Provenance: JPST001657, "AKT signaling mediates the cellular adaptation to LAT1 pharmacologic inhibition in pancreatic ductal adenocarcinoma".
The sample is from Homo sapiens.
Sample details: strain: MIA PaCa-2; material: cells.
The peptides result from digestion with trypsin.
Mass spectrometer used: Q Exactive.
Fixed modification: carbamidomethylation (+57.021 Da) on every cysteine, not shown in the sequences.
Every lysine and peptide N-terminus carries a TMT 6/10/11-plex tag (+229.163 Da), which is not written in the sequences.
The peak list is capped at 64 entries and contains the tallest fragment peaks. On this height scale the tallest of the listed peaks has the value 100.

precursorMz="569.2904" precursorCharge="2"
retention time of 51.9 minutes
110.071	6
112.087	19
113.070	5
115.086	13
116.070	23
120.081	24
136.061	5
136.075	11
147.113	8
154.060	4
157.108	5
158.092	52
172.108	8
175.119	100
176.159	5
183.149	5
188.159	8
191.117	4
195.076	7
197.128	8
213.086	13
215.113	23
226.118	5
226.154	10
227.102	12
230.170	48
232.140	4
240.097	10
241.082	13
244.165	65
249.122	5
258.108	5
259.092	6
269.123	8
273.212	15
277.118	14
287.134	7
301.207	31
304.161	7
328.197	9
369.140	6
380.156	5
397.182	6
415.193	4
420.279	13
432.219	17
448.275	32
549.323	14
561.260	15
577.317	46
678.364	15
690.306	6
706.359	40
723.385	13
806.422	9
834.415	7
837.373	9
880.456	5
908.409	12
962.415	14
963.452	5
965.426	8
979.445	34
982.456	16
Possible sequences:
1) AFEEQER [0.99]
Modifications: only the fixed ones | Formula: C46[13C]4H77N12[15N]O17 | Calculated mass: 1136.5665 Da | Precursor mass error: -0.2 ppm | Intensity explained: 61% | Cleavages seen: 6 of 6 | Taxon: Homo sapiens | Stretches of unproven order: none
Fragment ions: 175.12: y1; 158.09: y1-NH3; 230.17: tag ion; 577.32: b3; 706.36: b4; 448.28: b2; 301.21: b1; 120.08: Imm-F; 112.09: Imm-R-NH3; 432.22: y3; 678.36: a4; 273.21: a1; 561.26: y4; 277.12: internal FE; 549.32: a3; 241.08: internal EE-H2O; 420.28: a2; 240.10: internal EQ-H2O; 837.37: y6; 806.42: a5; 834.42: b5; 304.16: y2; 287.13: y2-NH3; 690.31: y5; 259.09: internal EE; 157.11: y1-H2O; 258.11: internal EQ; 249.12: internal FE-CO; 963.45: b6; 415.19: y3-NH3